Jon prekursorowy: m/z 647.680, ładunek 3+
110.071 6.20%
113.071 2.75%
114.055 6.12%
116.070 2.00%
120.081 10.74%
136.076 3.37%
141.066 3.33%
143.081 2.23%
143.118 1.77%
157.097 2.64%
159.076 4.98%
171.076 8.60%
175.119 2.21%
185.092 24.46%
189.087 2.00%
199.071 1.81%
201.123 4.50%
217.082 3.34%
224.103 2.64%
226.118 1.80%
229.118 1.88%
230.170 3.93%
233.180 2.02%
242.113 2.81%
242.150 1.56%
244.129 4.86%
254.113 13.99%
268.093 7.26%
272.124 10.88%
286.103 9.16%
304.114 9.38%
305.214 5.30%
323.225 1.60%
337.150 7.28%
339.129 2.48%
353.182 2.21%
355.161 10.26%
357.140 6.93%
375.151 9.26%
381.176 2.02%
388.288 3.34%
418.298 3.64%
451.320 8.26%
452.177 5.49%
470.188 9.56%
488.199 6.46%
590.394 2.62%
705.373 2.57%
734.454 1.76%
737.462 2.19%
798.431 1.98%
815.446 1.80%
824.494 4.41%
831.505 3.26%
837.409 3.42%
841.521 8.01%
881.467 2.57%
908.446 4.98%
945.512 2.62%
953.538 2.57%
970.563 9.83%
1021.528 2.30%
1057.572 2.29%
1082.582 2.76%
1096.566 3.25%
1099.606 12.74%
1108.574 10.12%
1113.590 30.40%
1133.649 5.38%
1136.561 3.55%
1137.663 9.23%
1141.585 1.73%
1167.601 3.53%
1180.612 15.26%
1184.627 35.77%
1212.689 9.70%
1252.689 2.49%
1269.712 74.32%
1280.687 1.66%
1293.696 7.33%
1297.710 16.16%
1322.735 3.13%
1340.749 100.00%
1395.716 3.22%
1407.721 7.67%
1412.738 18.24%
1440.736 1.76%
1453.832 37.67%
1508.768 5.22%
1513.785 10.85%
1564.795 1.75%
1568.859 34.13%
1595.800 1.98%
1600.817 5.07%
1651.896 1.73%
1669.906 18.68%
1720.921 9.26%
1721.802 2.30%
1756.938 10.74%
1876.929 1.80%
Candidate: [Acetyl]-AASTDIAGLEESFRK[TMTpro], probability 99%
Matched intensity: 62% | Cleavages seen: 12 of 14 | Species: Rattus norvegicus
Peaks accounted for:
y9	1340.749
y8	1269.712
y10	1453.832
y11	1568.859
b2	185.092
y12	1669.906
b3-H2O	254.113
y6	1099.606
b3	272.124
y13	1756.938
Imm-F	120.081
b4-H2O	355.161
y5	970.563
y7	1212.689
b5-H2O	470.188
internal-STD	304.114
internal-ASTD	375.151
internal-STD-H2O	286.103
internal-ST-H2O	171.076
y1	451.320
y4	841.521
b5	488.199
b1	114.055
whole tag	305.214
internal-AS	159.076
a3	244.129
internal-DI-CO	201.123
y4-NH3	824.494
internal-TD	217.082
internal-AS-H2O	141.066
y9-H2O	1322.735
y6-NH3	1082.582
a2	157.097
y2-NH3	590.394
y5-NH3	953.538
y8-NH3	1252.689
y3-NH3	737.462
internal-ST	189.087
internal-DI	229.118
internal-TD-H2O	199.071
y12-H2O	1651.896
internal-IAG	242.150

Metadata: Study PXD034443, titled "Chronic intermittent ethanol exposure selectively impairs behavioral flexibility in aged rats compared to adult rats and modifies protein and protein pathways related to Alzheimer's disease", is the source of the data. The specimen is from Rattus norvegicus. Recorded for this sample: material: hippocampus; time: young adult (8 weeks old at start); tmt mix: ethanol gavage and water gavage rats; fraction: 17. The digesting enzyme was trypsin. The experiment used Q Exactive HF as its mass spectrometer.